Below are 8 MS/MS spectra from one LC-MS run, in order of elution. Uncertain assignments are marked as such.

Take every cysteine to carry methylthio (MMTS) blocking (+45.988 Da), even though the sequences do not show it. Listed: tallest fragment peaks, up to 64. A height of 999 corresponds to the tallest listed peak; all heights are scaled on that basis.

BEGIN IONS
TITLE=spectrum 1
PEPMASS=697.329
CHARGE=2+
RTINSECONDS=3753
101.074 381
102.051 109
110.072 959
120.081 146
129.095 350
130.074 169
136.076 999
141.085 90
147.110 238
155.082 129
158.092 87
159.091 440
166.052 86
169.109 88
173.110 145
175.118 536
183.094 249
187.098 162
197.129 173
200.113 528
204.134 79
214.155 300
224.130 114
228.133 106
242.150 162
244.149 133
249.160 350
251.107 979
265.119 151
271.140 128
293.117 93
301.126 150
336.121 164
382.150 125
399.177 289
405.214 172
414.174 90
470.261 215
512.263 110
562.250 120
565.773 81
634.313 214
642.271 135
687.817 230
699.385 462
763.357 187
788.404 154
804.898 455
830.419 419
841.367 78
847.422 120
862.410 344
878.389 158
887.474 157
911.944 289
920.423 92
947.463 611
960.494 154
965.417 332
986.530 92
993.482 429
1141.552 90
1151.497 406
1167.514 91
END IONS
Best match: QLWSDEGSVSER picked at isotope +1
Probability correct: 90%
Cleavages seen: 6 of 11
Neutral mass: 1392.643 Da (M+1 peak)
Peak labels: y1 175.118, imm. W 159.091, y10 1151.497, y9 965.417, a2 214.155, p-H2O^2 687.817, y6 634.313, y7 763.357, b2 242.150, y8 878.389, y1-NH3 158.092

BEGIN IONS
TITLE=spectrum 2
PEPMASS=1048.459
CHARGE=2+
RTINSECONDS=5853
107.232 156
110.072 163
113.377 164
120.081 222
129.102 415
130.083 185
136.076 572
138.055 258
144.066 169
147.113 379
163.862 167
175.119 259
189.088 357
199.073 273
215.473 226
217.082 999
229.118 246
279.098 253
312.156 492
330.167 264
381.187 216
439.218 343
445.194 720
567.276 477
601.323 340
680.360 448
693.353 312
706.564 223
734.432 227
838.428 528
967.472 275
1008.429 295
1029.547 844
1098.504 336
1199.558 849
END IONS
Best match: DTLDYSSNTMESAIQYEK picked at isotope +1
Probability correct: 75%
Close rivals: DTLDYSSN[Deamidated]TMESAIQYEK (25%)
The extra dalton could be deamidation or an isotope peak.
Neutral mass: 2094.903 Da (M+1 peak)
Peak labels (first sequence): b2 217.082, y10 1199.558, b4 445.194, imm. Y 136.076, y7 838.428, b3-H2O 312.156, y4 567.276, y5 680.360, y1-H2O 129.102, y1 147.113, a2 189.088, y3 439.218, y9 1098.504, y8 967.472, b2-H2O 199.073, b3 330.167, internal DY 279.098, internal LD 229.118

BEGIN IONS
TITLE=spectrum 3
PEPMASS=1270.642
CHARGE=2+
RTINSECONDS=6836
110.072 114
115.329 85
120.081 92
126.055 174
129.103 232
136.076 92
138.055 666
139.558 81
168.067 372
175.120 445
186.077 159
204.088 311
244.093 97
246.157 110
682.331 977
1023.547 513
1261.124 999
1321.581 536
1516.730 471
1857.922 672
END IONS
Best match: RVIEPAEEVPPPTVPMDYSWAR picked at isotope +1
Probability correct: 60%
Neutral mass: 2539.269 Da (M+1 peak)
Peak labels: p-H2O^2 1261.124, y5 682.331, b17 1857.922, b9 1023.547, y13 1516.730, y1 175.120, y2 246.157, imm. Y 136.076

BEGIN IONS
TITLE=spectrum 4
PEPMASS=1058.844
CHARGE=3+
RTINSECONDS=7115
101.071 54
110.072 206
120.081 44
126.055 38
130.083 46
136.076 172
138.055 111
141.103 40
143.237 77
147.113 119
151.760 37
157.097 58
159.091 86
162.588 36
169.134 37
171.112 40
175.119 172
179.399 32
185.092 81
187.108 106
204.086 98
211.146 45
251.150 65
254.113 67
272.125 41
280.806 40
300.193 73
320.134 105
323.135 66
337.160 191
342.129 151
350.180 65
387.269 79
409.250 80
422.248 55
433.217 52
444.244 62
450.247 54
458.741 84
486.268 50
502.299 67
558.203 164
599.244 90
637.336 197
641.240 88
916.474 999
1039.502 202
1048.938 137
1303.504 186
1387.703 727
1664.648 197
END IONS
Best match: SVIWQGEGSIPEDTDTAPSSSLPSTEDVIR picked at isotope +1
Probability correct: 90%
Cleavages seen: 8 of 29
Neutral mass: 3173.510 Da (M+1 peak)
Peak labels: y8 916.474, y13 1387.703, y1 175.119, internal PEDTD 558.203, internal PED 342.129, b2 187.108, imm. W 159.091, y8^2 458.741, internal PS 185.092, y3 387.269, b3 300.193, y4 502.299, internal PSS-H2O 254.113, internal PS-CO 157.097, imm. Q 101.071, b4 486.268, internal IP 211.146, internal PSS 272.125

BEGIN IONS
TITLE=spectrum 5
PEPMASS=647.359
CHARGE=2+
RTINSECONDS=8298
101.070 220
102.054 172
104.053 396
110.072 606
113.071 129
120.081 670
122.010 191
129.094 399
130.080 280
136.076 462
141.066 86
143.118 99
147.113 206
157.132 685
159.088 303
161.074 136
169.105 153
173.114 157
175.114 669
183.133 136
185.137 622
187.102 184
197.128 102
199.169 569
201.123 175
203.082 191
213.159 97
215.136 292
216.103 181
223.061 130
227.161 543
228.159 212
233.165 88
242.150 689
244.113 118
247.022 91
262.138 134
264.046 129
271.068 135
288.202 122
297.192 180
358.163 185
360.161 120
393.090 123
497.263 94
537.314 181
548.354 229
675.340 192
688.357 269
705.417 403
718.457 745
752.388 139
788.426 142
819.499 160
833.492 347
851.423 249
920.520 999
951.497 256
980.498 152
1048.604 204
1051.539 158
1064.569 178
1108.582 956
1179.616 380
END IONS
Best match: LAGMSDGLFLLR picked at isotope +1
Probability correct: 99%
Cleavages seen: 8 of 11
Neutral mass: 1292.703 Da (M+1 peak)
Peak labels: y8 920.520, y10 1108.582, y6 718.457, b3 242.150, a2 157.132, imm. F 120.081, imm. M 104.053, y11 1179.616, y7 833.492, y4 548.354, y2 288.202

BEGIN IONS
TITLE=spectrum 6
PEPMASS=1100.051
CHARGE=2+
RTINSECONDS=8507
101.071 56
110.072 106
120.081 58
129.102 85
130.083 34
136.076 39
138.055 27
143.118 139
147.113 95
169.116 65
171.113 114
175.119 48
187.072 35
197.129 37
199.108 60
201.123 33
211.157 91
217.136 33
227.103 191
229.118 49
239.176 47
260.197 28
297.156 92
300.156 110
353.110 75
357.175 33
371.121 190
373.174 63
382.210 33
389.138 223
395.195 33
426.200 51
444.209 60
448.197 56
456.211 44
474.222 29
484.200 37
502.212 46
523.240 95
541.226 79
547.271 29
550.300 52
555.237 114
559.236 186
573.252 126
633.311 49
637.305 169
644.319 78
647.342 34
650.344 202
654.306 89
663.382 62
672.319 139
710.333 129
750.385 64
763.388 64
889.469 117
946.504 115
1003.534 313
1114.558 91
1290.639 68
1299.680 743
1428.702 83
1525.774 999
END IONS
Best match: AVEGSDLPEPAQGPVIIDCLK picked at isotope +2
Probability correct: 99%
Cleavages seen: 13 of 20
Neutral mass: 2198.087 Da (M+2 peak)
Peak labels: y14 1525.774, y12 1299.680, y9 1003.534, y12^2 650.344, internal PE 227.103, b6 559.236, y5 637.305, b7 672.319, a2 143.118, y8 946.504, b2 171.113, b3 300.156, y1 147.113, internal PAQ 297.156, y10-NH3 1114.558, b7-H2O 654.306, y1-H2O 129.102, b6-H2O 541.226, y14^2 763.388, y6 750.385, internal VEGS 373.174, b5 444.209, internal PE-CO 199.108, imm. Q 101.071, internal PAQGPV 550.300, b5-H2O 426.200, internal VE 229.118, internal PV 197.129, internal EG 187.072, internal QGPV 382.210, internal PEPA 395.195, b4 357.175, internal VE-CO 201.123, y2 260.197

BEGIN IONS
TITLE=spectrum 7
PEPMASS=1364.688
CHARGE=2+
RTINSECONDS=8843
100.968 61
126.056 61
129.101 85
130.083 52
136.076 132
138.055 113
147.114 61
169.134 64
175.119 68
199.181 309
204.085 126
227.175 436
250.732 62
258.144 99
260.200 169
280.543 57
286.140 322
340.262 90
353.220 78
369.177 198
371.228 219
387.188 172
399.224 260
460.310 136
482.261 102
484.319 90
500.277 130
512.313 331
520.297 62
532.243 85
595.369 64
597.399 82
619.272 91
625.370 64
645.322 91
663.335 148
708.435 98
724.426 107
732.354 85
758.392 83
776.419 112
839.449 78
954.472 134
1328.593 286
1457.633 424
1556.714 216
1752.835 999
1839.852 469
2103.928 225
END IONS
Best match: IILN[Deamidated]GITYSPVVEMNEDDTYSILK
Probability correct: 90%
Cleavages seen: 14 of 23
Neutral mass: 2727.361 Da
Peak labels: y15 1752.835, y16 1839.852, b2 227.175, y12 1457.633, b5 512.313, internal LN[Deamidated]G 286.140, a2 199.181, y11 1328.593, internal ILN[Deamidated]G 399.224, y13 1556.714, internal N[Deamidated]GIT 387.188, y2 260.200, y4 460.310, y8 954.472, imm. Y 136.076, y6 724.426, b7-H2O 708.435, b3 340.262, y1-H2O 129.101, y7 839.449, y1 147.114

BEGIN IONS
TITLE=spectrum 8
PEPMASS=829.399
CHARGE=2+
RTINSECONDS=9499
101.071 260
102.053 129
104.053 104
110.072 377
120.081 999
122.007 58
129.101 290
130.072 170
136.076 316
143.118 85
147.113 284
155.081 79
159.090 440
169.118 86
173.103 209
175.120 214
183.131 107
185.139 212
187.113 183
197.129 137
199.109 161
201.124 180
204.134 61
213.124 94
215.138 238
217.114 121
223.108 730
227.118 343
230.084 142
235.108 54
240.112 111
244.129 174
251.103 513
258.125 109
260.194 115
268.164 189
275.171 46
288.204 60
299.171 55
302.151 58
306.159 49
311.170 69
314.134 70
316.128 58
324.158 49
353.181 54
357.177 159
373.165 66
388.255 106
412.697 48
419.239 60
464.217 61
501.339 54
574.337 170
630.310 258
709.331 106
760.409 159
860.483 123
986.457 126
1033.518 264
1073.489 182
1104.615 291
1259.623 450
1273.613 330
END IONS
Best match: SYFPESWWWQLK picked at isotope +1
Probability correct: 99%
Cleavages seen: 8 of 11
Neutral mass: 1656.783 Da (M+1 peak)
Peak labels: imm. F 120.081, a2 223.108, b2 251.103, y9 1259.623, imm. W 159.090, imm. Y 136.076, y1-H2O 129.101, y1 147.113, y7 1033.518, imm. Q 101.071, y9^2 630.310, y4 574.337, y5 760.409, y2 260.194, y3 388.255, internal PES 314.134, internal WW 373.165

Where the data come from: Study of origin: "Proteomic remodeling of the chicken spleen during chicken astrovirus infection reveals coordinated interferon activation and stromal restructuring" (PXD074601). Derived from Gallus gallus. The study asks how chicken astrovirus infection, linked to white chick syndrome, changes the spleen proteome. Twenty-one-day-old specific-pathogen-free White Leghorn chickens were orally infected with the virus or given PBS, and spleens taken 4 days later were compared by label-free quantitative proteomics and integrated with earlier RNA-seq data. The sample: strain: specific-pathogen-free White Leghorn; material: spleen; time: 4 days post-infection. Digestion enzyme: trypsin. Spectra were acquired on Q Exactive.